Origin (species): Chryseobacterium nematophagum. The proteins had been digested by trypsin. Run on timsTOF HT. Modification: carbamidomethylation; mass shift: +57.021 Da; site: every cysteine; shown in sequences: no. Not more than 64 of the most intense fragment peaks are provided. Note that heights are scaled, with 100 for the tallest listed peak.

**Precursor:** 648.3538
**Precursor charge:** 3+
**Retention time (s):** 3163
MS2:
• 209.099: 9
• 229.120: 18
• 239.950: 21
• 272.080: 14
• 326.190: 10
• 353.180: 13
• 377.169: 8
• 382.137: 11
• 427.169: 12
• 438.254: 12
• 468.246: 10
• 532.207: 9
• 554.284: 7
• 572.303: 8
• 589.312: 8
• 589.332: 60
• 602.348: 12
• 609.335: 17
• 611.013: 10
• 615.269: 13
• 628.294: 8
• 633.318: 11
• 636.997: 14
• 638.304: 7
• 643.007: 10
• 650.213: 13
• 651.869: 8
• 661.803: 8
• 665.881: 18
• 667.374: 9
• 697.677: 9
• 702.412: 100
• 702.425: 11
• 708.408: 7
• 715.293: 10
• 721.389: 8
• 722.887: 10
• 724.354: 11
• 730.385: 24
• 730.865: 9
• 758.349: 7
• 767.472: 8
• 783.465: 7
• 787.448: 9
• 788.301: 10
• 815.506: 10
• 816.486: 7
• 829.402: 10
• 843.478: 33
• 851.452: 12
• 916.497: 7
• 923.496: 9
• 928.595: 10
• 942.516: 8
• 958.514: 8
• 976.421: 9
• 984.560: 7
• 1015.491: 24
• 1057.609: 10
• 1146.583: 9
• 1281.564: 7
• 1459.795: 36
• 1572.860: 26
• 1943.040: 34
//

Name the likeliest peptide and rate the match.
EQLLEICELILAENKK
Probability correct: 0.99

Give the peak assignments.
353.18 b3-H2O+, 532.21 int(EICE), 572.30 y5-NH3+, 589.33 y5+, 609.34 y10++, 665.88 y11++, 702.41 y6+, 721.39 y12-H2O++, 730.39 y12++, 815.51 y7+, 843.48 y14++, 928.60 y8+, 1015.49 b8+, 1057.61 y9+, 1459.80 y12+, 1572.86 y13+

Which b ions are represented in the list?
b8.